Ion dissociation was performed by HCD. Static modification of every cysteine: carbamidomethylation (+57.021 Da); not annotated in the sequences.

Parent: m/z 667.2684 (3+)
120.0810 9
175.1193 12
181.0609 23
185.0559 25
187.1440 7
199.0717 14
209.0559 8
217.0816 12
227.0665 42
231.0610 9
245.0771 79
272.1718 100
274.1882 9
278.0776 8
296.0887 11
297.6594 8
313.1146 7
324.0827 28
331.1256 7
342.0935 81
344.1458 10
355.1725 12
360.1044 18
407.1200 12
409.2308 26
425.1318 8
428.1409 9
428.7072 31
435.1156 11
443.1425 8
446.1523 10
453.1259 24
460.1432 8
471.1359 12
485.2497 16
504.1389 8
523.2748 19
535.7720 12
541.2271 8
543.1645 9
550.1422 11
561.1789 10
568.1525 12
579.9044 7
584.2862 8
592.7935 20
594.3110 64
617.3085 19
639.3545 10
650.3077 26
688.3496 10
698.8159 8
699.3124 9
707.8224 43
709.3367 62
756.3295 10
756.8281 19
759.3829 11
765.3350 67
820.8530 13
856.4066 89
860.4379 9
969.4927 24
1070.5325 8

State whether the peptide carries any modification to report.
Yes. The peptide carries the following: cyclisation to pyroglutamate on the N-terminus.

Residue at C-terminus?
That is arginine (R).

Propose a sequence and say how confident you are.
(pyro)-QDDEDDDNTLFDANHPR - 0.99

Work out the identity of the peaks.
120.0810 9 imm. F
175.1193 12 y1
181.0609 23 unknown
185.0559 25 unknown
187.1440 7 unknown
199.0717 14 a2
209.0559 8 b2-18
217.0816 12 int. DE-28
227.0665 42 b2
231.0610 9 int. DD
245.0771 79 int. DE
272.1718 100 y2
274.1882 9 unknown
278.0776 8 unknown
296.0887 11 unknown
297.6594 8 y5^2
313.1146 7 int. DNT-18
324.0827 28 b3-18
331.1256 7 int. DNT
342.0935 81 b3
344.1458 10 unknown
355.1725 12 y6^2
360.1044 18 int. DDE
407.1200 12 unknown
409.2308 26 y3
425.1318 8 unknown
428.1409 9 unknown
428.7072 31 y7^2
435.1156 11 unknown
443.1425 8 a4
446.1523 10 int. DDNT
453.1259 24 b4-18
460.1432 8 unknown
471.1359 12 b4
485.2497 16 y8^2
504.1389 8 unknown
523.2748 19 y4
535.7720 12 y9^2
541.2271 8 unknown
543.1645 9 unknown
550.1422 11 unknown
561.1789 10 unknown
568.1525 12 b5-18
579.9044 7 unknown
584.2862 8 y10-17^2
592.7935 20 y10^2
594.3110 64 y5
617.3085 19 unknown
639.3545 10 unknown
650.3077 26 y11^2
688.3496 10 unknown
698.8159 8 y12-18^2
699.3124 9 y12-17^2
707.8224 43 y12^2
709.3367 62 y6
756.3295 10 y13-18^2
756.8281 19 y13-17^2
759.3829 11 unknown
765.3350 67 y13^2
820.8530 13 y14-18^2
856.4066 89 y7
860.4379 9 unknown
969.4927 24 y8
1070.5325 8 y9

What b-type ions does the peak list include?
b2, b3 and b4.

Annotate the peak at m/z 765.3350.
m/z 765.3350, ion y13^2, the last 13 residues (DDDNTLFDANHPR), charge 2+.